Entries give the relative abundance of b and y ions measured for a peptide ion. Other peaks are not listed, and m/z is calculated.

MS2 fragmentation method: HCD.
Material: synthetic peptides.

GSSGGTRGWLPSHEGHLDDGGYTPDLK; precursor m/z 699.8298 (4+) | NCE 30
145.061=0.265 (b2) / 147.113=0.301 (y1) / 236.642=0.012 (y4^2) / 260.197=1.000 (y2) / 287.166=0.012 (y5^2) / 375.224=0.036 (y3) / 423.696=0.096 (b9^2) / 472.277=0.626 (y4) / 480.238=0.145 (b10^2) / 528.765=0.036 (b11^2)
535.250=0.072 (b16^3) / 551.922=0.084 (y15^3) / 573.324=0.217 (y5) / 597.288=0.036 (y11^2) / 603.284=0.048 (b7) / 611.287=0.120 (b18^3) / 613.283=0.470 (y17^3) / 640.810=0.012 (b13^2) / 649.630=0.120 (b19^3) / 650.978=0.024 (y18^3)
660.306=0.060 (b8) / 665.817=0.036 (y12^2) / 668.637=0.048 (b20^3) / 687.644=0.133 (b21^3) / 694.328=0.108 (y13^2) / 705.331=0.048 (b14^2) / 733.842=0.048 (b15^2) / 736.388=0.096 (y6) / 758.849=0.084 (y14^2) / 775.681=0.072 (b23^3)
793.409=0.145 (y7) / 802.372=0.217 (b16^2) / 827.379=0.181 (y15^2) / 836.735=0.060 (y23^3) / 846.385=0.434 (b9) / 850.430=0.349 (y8) / 855.742=0.229 (y24^3) / 858.914=0.072 (b17^2) / 870.895=0.145 (y16^2) / 884.753=0.385 (y25^3)
916.427=0.060 (b18^2) / 919.421=0.626 (y17^2) / 959.469=0.554 (b10) / 965.457=0.241 (y9) / 973.941=0.048 (b19^2) / 975.963=0.036 (y18^2) / 1030.962=0.120 (b21^2) / 1080.484=0.217 (y10) / 1112.494=0.072 (b22^2) / 1143.554=0.036 (b12)
1163.018=0.036 (b23^2) / 1193.568=0.060 (y11) / 1387.649=0.048 (y13)

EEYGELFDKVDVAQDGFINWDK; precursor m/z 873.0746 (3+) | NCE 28
147.113=0.140 (y1) / 259.092=0.590 (b2) / 262.140=0.250 (y2) / 422.156=0.060 (b3) / 448.219=0.300 (y3) / 479.177=0.080 (b4) / 556.251=0.060 (b9^2) / 561.764=0.060 (y9^2) / 562.262=0.670 (y4) / 597.283=0.070 (y10^2)
608.220=0.130 (b5) / 663.298=0.080 (b11^2) / 675.346=0.390 (y5) / 721.304=0.100 (b6) / 817.912=0.090 (y14^2) / 822.414=0.230 (y6) / 875.426=0.180 (y15^2) / 879.436=0.890 (y7) / 948.960=0.370 (y16^2) / 994.463=1.000 (y8)
1005.502=0.360 (y17^2) / 1070.023=0.060 (y18^2) / 1098.534=0.380 (y19^2) / 1122.521=0.510 (y9) / 1180.066=0.390 (y20^2) / 1193.559=0.580 (y10) / 1292.627=0.120 (y11) / 1325.590=0.180 (b11) / 1407.654=0.320 (y12) / 1424.658=0.090 (b12)
1495.695=0.140 (b13) / 1506.722=0.100 (y13)

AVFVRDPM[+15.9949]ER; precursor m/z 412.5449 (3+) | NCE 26
171.113=0.100 (b2) / 175.119=0.020 (y1) / 274.628=0.020 (y4^2) / 410.193=0.040 (y6^2) / 459.727=0.130 (y7^2) / 533.261=1.000 (y8^2) / 548.250=0.100 (y4) / 582.795=0.050 (y9^2)

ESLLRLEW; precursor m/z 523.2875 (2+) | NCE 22
205.097=1.000 (y1) / 217.082=0.100 (b2) / 330.166=0.056 (b3) / 334.140=0.100 (y2) / 415.250=0.089 (y6^2) / 421.243=0.033 (b7^2) / 443.250=0.022 (b4) / 447.224=0.067 (y3) / 458.766=0.022 (y7^2) / 599.351=0.044 (b5)
603.325=0.400 (y4) / 712.435=0.078 (b6) / 716.409=0.289 (y5) / 829.493=0.189 (y6) / 841.478=0.389 (b7) / 916.525=0.033 (y7)

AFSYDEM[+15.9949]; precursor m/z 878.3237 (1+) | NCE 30
166.053=1.000 (y1) / 219.113=0.592 (b2) / 295.096=0.566 (y2) / 306.145=0.645 (b3) / 410.123=0.671 (y3) / 573.186=0.474 (y4)

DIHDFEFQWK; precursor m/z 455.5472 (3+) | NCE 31
147.113=0.250 (y1) / 229.118=0.040 (b2) / 241.106=0.050 (b4^2) / 304.663=0.100 (y4^2) / 314.640=0.010 (b5^2) / 333.192=0.770 (y2) / 366.177=0.350 (b3) / 379.161=0.010 (b6^2) / 461.251=0.240 (y3) / 481.204=1.000 (b4)
568.762=0.060 (y8^2) / 608.319=0.660 (y4) / 628.273=0.490 (b5) / 737.362=0.070 (y5) / 757.315=0.370 (b6) / 884.430=0.020 (y6) / 904.384=0.030 (b7) / 999.457=0.020 (y7)